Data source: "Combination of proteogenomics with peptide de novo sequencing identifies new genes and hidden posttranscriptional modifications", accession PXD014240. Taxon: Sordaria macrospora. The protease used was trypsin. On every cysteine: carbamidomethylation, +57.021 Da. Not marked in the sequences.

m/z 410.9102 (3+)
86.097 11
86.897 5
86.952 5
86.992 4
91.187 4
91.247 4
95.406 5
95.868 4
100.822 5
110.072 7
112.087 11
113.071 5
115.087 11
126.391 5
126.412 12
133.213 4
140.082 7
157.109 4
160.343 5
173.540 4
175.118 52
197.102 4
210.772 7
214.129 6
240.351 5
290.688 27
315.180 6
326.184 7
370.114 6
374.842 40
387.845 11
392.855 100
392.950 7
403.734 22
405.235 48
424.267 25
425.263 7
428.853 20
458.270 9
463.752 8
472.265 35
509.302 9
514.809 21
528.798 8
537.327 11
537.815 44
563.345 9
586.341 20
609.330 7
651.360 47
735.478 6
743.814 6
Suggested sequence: RGPLRPEHLR
Chance of being right: 99%
Elemental formula: C53H91N21O13
Matched intensity: 51%
Matched peaks:
86.097 11 [immonium L/I]
86.897 5 [n/a]
86.952 5 [n/a]
86.992 4 [n/a]
91.187 4 [n/a]
91.247 4 [n/a]
95.406 5 [n/a]
95.868 4 [n/a]
100.822 5 [n/a]
110.072 7 [immonium H]
112.087 11 [immonium R-NH3]
113.071 5 [n/a]
115.087 11 [n/a]
126.391 5 [n/a]
126.412 12 [n/a]
133.213 4 [n/a]
140.082 7 [n/a]
157.109 4 [y1-H2O]
160.343 5 [n/a]
173.540 4 [n/a]
175.118 52 [y1]
197.102 4 [b2-NH3]
210.772 7 [n/a]
214.129 6 [b2]
240.351 5 [n/a]
290.688 27 [b5^2]
315.180 6 [n/a]
326.184 7 [y5^2]
370.114 6 [n/a]
374.842 40 [n/a]
387.845 11 [n/a]
392.855 100 [n/a]
392.950 7 [n/a]
403.734 22 [b7^2]
405.235 48 [precursor-NH3^3]
424.267 25 [b4]
425.263 7 [y3]
428.853 20 [n/a]
458.270 9 [n/a]
463.752 8 [b8-NH3^2]
472.265 35 [b8^2]
509.302 9 [y8^2]
514.809 21 [n/a]
528.798 8 [b9^2]
537.327 11 [n/a]
537.815 44 [y9^2]
563.345 9 [b5-NH3]
586.341 20 [n/a]
609.330 7 [n/a]
651.360 47 [y5]
735.478 6 [n/a]
743.814 6 [n/a]